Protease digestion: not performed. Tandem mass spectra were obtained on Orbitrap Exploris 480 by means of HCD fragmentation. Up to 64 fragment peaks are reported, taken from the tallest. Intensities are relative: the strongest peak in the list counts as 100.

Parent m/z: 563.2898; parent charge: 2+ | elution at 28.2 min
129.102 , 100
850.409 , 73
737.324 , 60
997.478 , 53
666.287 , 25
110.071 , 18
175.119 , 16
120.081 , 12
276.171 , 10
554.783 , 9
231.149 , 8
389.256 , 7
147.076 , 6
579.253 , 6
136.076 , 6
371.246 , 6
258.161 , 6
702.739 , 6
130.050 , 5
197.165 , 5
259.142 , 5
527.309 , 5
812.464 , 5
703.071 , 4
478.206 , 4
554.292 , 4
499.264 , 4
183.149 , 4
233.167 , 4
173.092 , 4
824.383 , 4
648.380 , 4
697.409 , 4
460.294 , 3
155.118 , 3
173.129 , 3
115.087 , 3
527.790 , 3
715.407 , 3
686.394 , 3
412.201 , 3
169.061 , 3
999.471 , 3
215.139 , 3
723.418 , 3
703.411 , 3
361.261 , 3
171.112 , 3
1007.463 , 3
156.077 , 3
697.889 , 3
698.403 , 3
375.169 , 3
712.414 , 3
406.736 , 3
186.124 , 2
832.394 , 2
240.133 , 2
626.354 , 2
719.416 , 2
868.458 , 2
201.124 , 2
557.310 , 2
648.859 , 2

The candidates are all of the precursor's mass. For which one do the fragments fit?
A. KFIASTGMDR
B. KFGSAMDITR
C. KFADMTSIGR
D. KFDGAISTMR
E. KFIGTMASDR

KFIASTGMDR (A). Count the b and y ions that match: 11 for A, 6 for B, 4 for C, 4 for D and 7 for E.

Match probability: 0.99
Peaks accounted for:
y1 175.12
y4 478.21
y5 579.25
y6 666.29
y7 737.32
y8 850.41
y9 997.48
b2 276.17
b3 389.26
b4 460.29
b6 648.38
y8-18 832.39
b2-18 258.16
b2-17 259.14
b3-18 371.25
a3 361.26
prec-18^2 554.29
prec-17^2 554.78
Imm-F 120.08